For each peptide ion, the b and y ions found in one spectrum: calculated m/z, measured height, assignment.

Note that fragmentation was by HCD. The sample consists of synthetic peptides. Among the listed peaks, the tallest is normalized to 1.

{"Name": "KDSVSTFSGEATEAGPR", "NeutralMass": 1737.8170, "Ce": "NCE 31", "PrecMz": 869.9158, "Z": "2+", "mz": [1309.602,974.454,1121.522,887.422,1222.570,244.129,852.410,400.230,701.358,765.378,1495.702,175.119,430.230,331.161,329.193,830.400,1610.729,1408.670,272.172,630.321,618.309,517.262], "h": [1.00,0.81,0.78,0.47,0.44,0.35,0.32,0.29,0.25,0.21,0.21,0.20,0.19,0.18,0.18,0.11,0.11,0.09,0.08,0.06,0.06,0.06], "ann": ["y13","y10","y11","y9","y12","b2","b8","y4","y7","b7","y15","y1","b4","b3","y3","y8","y16","y14","y2","y6","b6","b5"]}

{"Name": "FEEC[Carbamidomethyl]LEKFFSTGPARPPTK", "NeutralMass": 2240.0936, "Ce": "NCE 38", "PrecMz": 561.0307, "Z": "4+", "mz": [823.478,766.457,277.118,147.113,383.732,442.266,412.243,1011.558,924.526,669.404,462.767,598.367,506.283,717.399,1158.627,406.161,345.213,248.160,1305.695,653.351,838.462,579.817,936.413], "h": [1.00,0.89,0.78,0.75,0.67,0.57,0.55,0.37,0.32,0.31,0.22,0.18,0.17,0.16,0.13,0.12,0.11,0.08,0.08,0.07,0.07,0.06,0.06], "ann": ["y8","y7","b2","y1","y7++","y4","y8++","y10","y9","y6","y9++","y5","y10++","y13++","y11","b3","y3","y2","y12","y12++","y15++","y11++","b7"]}

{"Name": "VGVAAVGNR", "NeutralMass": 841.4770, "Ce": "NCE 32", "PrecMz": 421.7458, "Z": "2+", "mz": [587.326,516.289,743.416,445.252,346.183,157.097,256.166,175.119,686.394,327.203,398.240,289.162,223.130,258.648,294.167,343.701,668.373,497.308], "h": [1.00,0.66,0.40,0.38,0.31,0.26,0.21,0.11,0.11,0.04,0.04,0.02,0.01,0.01,0.01,0.01,0.01,0.01], "ann": ["y6","y5","y8","y4","y3","b2","b3","y1","y7","b4","b5","y2","y4++","y5++","y6++","y7++","b8","b6"]}

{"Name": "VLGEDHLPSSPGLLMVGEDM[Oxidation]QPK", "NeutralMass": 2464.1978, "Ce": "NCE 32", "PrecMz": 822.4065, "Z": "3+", "mz": [820.351,919.419,1302.669,1189.585,764.394,244.166,1050.459,651.838,595.296,1035.510,1415.753,519.260,525.733,213.160,763.329,147.113], "h": [1.00,0.44,0.40,0.37,0.36,0.35,0.34,0.24,0.23,0.23,0.18,0.15,0.12,0.12,0.11,0.11], "ann": ["y7","y8","b13","b12","b7","y2","y9","b13++","b12++","b10","b14","y4","y9++","b2","y6","y1"]}

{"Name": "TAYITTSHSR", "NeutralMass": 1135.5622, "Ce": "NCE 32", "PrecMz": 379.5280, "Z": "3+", "mz": [688.337,587.290,173.092,486.242,344.672,801.421,401.214,175.119,294.148,399.210,262.151,243.625,200.109,482.746,336.155], "h": [1.00,0.35,0.28,0.25,0.24,0.15,0.10,0.10,0.09,0.09,0.06,0.05,0.04,0.04,0.03], "ann": ["y6","y5","b2","y4","y6++","y7","y7++","y1","y5++","y3","y2","y4++","y3++","y8++","b3"]}

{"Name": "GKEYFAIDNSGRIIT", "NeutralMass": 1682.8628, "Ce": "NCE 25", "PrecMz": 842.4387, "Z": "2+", "mz": [782.910,875.458,726.367,1059.579,1206.648,809.419,988.542,760.431,696.335,625.298,186.124,478.230,315.166,1369.711,1498.754,924.446,669.826,646.388,813.928,559.356,233.150], "h": [1.00,0.81,0.48,0.48,0.44,0.42,0.40,0.39,0.28,0.26,0.23,0.22,0.22,0.20,0.18,0.17,0.15,0.10,0.07,0.05,0.05], "ann": ["b14++","y8","b13++","y10","y11","b7","y9","y7","b6","b5","b2","b4","b3","y12","y13","b8","b12++","y6","y14++","y5","y2"]}